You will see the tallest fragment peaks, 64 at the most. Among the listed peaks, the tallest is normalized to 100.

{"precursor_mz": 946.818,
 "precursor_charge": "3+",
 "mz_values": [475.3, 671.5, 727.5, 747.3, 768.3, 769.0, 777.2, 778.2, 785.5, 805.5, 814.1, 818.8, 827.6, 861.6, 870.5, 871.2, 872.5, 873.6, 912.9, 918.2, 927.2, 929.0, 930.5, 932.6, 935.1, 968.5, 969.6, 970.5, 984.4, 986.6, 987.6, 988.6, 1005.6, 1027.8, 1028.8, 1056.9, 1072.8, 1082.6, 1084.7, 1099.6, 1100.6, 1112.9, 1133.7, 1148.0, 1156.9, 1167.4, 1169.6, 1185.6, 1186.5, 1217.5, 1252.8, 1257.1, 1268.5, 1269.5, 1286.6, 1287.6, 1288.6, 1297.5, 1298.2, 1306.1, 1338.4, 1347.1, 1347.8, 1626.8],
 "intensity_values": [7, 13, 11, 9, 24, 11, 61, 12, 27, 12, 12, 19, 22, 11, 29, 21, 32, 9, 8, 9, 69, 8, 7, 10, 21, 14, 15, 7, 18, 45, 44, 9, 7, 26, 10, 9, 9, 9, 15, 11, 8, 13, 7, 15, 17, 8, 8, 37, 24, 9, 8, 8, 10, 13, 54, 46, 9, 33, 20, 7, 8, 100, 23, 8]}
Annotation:
| m/z | ion |
|---|---|
| 475.3 | y_5 |
| 671.5 | y_7 |
| 785.5 | y_8 |
| 872.5 | y_9 |
| 986.6 | y_10 |
| 1099.6 | y_11 |
| 777.2 | y_15++ |
| 827.6 | y_16++ |
| 1056.9 | y_20++ |
| 1156.9 | y_22++ |
| 727.5 | b_7 |
| 1185.6 | b_11 |
| 1286.6 | b_12 |
| 1626.8 | b_15 |
| 814.1 | b_15++ |
| 870.5 | b_16++ |
| 927.2 | b_17++ |
| 1084.7 | b_20++ |
| 1297.5 | b_25++ |
| 1347.1 | b_26++ |
| 968.5 | y_10-H2O |
| 969.6 | y_10-NH3 |
| 1082.6 | y_11-NH3 |
| 1268.5 | b_12-H2O |
| 1269.5 | b_12-NH3 |
| 747.3 | b_14-H2O++ |
| 861.6 | b_16-H2O++ |
| 918.2 | b_17-H2O++ |
| 1252.8 | b_24-H2O++ |
| 873.6 | y_9 M+1 |
| 970.5 | y_10-NH3 M+1 |
| 1100.6 | y_11 M+1 |
| 1186.5 | b_11 M+1 |
| 1287.6 | b_12 M+1 |
Best match: EGLNLAETDELTPQDLINSNPVSAAVK, very high
Monoisotopic mass: 2837.4294 Da
Explained intensity: 66%
Order not fixed by the main ion series: E1-L5, A6-E7, T8-L11, P13-D15, P21-V22, S23-A25

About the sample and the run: Organisms in this study: Bathymodiolus thermophilus and Bathymodiolus azoricus. Conditions of this sample: material: gill tissue. Enzyme used for proteolysis: trypsin. Low-resolution MS/MS; allow 0.5 m/z on fragment masses.